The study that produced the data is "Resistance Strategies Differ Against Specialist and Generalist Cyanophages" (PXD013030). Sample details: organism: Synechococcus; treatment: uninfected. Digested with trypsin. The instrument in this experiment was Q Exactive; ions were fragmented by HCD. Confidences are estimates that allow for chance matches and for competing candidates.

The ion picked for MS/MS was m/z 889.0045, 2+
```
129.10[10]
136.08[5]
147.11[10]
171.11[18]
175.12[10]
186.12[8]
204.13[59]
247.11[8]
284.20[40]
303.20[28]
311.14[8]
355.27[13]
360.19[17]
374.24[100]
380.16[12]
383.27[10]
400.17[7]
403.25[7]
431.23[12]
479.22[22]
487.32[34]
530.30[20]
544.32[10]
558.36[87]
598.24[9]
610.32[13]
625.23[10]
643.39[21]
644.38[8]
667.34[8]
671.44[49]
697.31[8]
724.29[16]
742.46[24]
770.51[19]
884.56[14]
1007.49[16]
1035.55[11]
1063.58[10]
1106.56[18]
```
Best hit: VALVM(+15.99)IVC(+47.98)NVIAIAVGK [90%]
Modified residues: oxidation on M5 and trioxidation on C8; Chemical formula: C78H141N19O23S2; Calculated monoisotopic mass: 1775.9889 Da; Backbone bonds with an ion: 15 of 16; Neutral mass: 1775.994 Da
Matched peaks:
```
129.10[10] "y1-H2O"
136.08[5] "unassigned"
147.11[10] "y1"
171.11[18] "b2"
175.12[10] "unassigned"
186.12[8] "y2-H2O"
204.13[59] "y2"
247.11[8] "internal VM(+15.99)"
284.20[40] "b3"
303.20[28] "y3"
311.14[8] "unassigned"
355.27[13] "unassigned"
360.19[17] "internal LVM(+15.99)"
374.24[100] "y4"
380.16[12] "unassigned"
383.27[10] "b4"
400.17[7] "unassigned"
403.25[7] "unassigned"
431.23[12] "internal ALVM(+15.99)"
479.22[22] "unassigned"
487.32[34] "y5"
530.30[20] "b5"
544.32[10] "unassigned"
558.36[87] "y6"
598.24[9] "unassigned"
610.32[13] "unassigned"
625.23[10] "unassigned"
643.39[21] "b6"
644.38[8] "unassigned"
667.34[8] "unassigned"
671.44[49] "y7"
697.31[8] "unassigned"
724.29[16] "unassigned"
742.46[24] "b7"
770.51[19] "y8"
884.56[14] "y9"
1007.49[16] "b9"
1035.55[11] "y10"
1063.58[10] "unassigned"
1106.56[18] "b10"
```